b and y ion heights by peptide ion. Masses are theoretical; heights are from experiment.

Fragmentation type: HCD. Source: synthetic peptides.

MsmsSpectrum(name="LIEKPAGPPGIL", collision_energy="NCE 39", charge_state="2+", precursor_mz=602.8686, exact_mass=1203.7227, mz=[132.10, 227.18, 245.19, 302.21, 356.22, 399.26, 403.74, 452.27, 480.78, 496.31, 553.33, 581.37, 652.40, 709.42, 721.42, 806.48, 849.52, 960.55, 978.56, 1073.64, 1091.65], intensity=[37, 100, 30, 3, 19, 41, 24, 7, 2, 93, 16, 5, 5, 56, 27, 6, 12, 50, 16, 3, 3], annotation=["y1", "b2", "y2", "y3", "b3", "y4", "b8++", "b9++", "b10++", "y5", "y6", "b5", "b6", "b7", "y8", "b8", "y9", "b10", "y10", "b11", "y11"])

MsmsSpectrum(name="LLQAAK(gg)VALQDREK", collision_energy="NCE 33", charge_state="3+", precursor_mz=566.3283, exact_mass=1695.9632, mz=[147.11, 227.18, 338.17, 355.23, 432.26, 547.28, 600.84, 636.36, 671.88, 675.34, 735.90, 788.43, 792.45, 859.46, 958.53, 1200.67], intensity=[64, 28, 12, 10, 27, 25, 20, 49, 84, 52, 86, 51, 47, 100, 56, 11], annotation=["y1", "b2", "y5++", "b3", "y3", "y4", "y9++", "y10++", "y11++", "y5", "y12++", "y6", "y13++", "y7", "y8", "y9"])

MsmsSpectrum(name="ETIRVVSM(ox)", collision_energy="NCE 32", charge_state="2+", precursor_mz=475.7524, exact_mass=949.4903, mz=[166.05, 231.10, 253.09, 352.15, 500.28, 599.35, 607.32, 698.42, 720.41, 785.45, 821.45], intensity=[100, 5, 88, 3, 17, 17, 15, 36, 19, 17, 6], annotation=["y1", "b2", "y2", "y3", "b4", "b5", "y5", "b6", "y6", "b7", "y7"])

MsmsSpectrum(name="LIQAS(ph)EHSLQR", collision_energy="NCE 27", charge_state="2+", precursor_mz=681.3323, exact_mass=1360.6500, mz=[175.12, 227.18, 303.18, 355.23, 416.26, 503.29, 624.79, 640.35, 936.39, 1007.43], intensity=[79, 82, 39, 100, 33, 73, 33, 54, 51, 57], annotation=["y1", "b2", "y2", "b3", "y3", "y4", "y10++", "y5", "y7", "y8"])

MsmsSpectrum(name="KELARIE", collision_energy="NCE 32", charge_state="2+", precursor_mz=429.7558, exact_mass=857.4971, mz=[148.06, 258.14, 261.14, 299.69, 356.23, 371.23, 417.25, 488.28, 598.37, 601.37, 730.41], intensity=[2, 3, 2, 3, 1, 1, 3, 18, 1, 76, 100], annotation=["y1", "b2", "y2", "b5++", "b6++", "b3", "y3", "y4", "b5", "y5", "y6"])

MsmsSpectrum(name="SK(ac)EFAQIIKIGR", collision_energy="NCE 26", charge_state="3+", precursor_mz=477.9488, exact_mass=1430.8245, mz=[232.14, 258.14, 293.71, 345.22, 350.25, 387.19, 414.28, 449.80, 473.32, 523.33, 586.40, 587.85, 672.90, 699.49, 733.35, 827.55, 846.44, 898.58], intensity=[4, 26, 2, 6, 2, 7, 6, 17, 13, 33, 15, 100, 5, 11, 3, 4, 1, 4], annotation=["y2", "b2", "y5++", "y3", "y6++", "b3", "y7++", "y8++", "y4", "y9++", "y5", "y10++", "y11++", "y6", "b6", "y7", "b7", "y8"])

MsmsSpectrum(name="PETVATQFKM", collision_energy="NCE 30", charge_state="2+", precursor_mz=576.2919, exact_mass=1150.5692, mz=[150.06, 227.10, 278.15, 328.15, 425.22, 427.22, 498.26, 553.28, 599.30, 654.33, 725.37, 824.43, 874.43, 925.48, 1054.52], intensity=[60, 100, 35, 49, 22, 14, 9, 9, 10, 31, 55, 30, 11, 92, 35], annotation=["y1", "b2", "y2", "b3", "y3", "b4", "b5", "y4", "b6", "y5", "y6", "y7", "b8", "y8", "y9"])

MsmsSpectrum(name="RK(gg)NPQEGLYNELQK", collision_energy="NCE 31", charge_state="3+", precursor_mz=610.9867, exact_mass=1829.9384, mz=[147.11, 275.17, 305.67, 369.70, 388.26, 397.71, 399.25, 434.23, 462.74, 513.29, 517.30, 519.28, 600.81, 610.34, 611.31, 631.34, 657.83, 659.84, 722.35, 738.40, 778.89, 794.40, 842.92, 867.44, 907.49, 924.46, 964.51, 1037.55, 1093.55], intensity=[11, 13, 22, 21, 15, 7, 7, 20, 12, 100, 11, 10, 3, 2, 19, 31, 5, 12, 8, 20, 3, 66, 3, 8, 17, 11, 62, 5, 42], annotation=["y1", "y2", "b4++", "b5++", "y3", "y6++", "b2", "b6++", "b7++", "b3", "y4", "b8++", "b9++", "b4", "y10++", "y5", "b10++", "y11++", "b11++", "b5", "b12++", "y6", "b13++", "b6", "y7", "b7", "y8", "b8", "y9"])